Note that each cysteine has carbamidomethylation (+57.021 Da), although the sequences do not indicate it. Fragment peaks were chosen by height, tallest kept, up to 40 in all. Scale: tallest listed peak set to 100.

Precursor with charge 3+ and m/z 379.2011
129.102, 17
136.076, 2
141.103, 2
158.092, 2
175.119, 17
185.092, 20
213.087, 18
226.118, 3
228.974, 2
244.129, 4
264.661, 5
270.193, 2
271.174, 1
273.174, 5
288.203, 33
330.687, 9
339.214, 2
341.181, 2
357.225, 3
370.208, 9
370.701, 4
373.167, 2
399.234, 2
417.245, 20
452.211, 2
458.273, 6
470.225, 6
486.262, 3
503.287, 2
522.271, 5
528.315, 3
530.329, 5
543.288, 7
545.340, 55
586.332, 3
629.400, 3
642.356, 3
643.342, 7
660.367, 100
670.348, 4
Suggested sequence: RISEGASM(ox)IR
Estimated probability: 0.99
PTMs: oxidation on M8
Error: -0.1 ppm
Bond coverage: 7 of 9
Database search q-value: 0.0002
Measured neutral mass: 1134.581 Da
Order not shown by the fragments: R1-I2, S7-M8
What each peak is: y1-NH3 (158.092) | y1 (175.119) | b2 (270.193) | y2-NH3 (271.174) | y2 (288.203) | b3-H2O (339.214) | b3 (357.225) | a4 (458.273) | b4 (486.262) | y4 (522.271) | b5 (543.288) | y6-CH4SO (586.332)

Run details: Conditions of this sample: organism: Metallosphaera javensis and Candidatus Micrarchaeota ARM-1; material: whole cells; treatment: co-culture with symbiont ARM-1. Digestion: trypsin. Instrument: Orbitrap Exploris 480; fragmentation: HCD.